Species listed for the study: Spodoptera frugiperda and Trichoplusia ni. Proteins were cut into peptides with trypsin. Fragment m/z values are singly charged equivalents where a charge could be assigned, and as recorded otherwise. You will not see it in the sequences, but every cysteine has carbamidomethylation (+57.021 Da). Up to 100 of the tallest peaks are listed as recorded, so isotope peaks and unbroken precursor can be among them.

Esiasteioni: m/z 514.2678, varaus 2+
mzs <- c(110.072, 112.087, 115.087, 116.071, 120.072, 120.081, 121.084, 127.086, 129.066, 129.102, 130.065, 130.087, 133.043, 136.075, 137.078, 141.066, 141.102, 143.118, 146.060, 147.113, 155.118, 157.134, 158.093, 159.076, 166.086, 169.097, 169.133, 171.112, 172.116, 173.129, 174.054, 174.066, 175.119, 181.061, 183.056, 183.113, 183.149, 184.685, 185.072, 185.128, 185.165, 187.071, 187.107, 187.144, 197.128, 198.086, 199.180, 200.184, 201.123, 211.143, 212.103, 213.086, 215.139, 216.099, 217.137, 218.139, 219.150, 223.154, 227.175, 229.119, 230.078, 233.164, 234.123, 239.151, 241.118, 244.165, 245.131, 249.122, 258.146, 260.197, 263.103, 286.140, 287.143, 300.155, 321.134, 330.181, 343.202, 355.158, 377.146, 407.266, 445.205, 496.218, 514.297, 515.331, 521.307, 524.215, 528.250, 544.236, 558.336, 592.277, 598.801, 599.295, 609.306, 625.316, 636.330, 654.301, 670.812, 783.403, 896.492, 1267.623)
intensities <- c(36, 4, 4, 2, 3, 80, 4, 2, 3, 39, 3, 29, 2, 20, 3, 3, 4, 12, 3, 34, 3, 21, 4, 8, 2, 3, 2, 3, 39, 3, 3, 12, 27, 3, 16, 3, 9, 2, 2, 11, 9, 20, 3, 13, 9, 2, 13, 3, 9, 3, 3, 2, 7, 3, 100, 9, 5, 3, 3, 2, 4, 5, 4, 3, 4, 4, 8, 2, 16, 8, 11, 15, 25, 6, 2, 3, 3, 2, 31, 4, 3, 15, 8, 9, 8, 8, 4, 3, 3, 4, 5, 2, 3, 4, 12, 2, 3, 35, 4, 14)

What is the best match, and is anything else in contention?
MLFDNFLK 0.99

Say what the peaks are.
immonium F (120.081) | immonium F+i (121.084) | y1-H2O (129.102) | y1-NH3 (130.087) | y1 (147.113) | a2 (217.137) | a2+i (218.139) | b2 (245.131) | y2 (260.197) | FDN internal (377.146) | y3 (407.266) | y4 (521.307) | FDNF internal (524.215) | y5 (636.330) | y6 (783.403) | y7 (896.492)

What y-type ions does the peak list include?
y1, y2, y3, y4, y5, y6 and y7.

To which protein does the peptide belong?
SFRICE_013970 (SFRICE_013970, A0A2H1V4K5, Spodoptera frugiperda), residues 947 to 954 (other genes whose proteins hold it: 1).

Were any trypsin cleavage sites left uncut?
It has none.

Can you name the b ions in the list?
b2.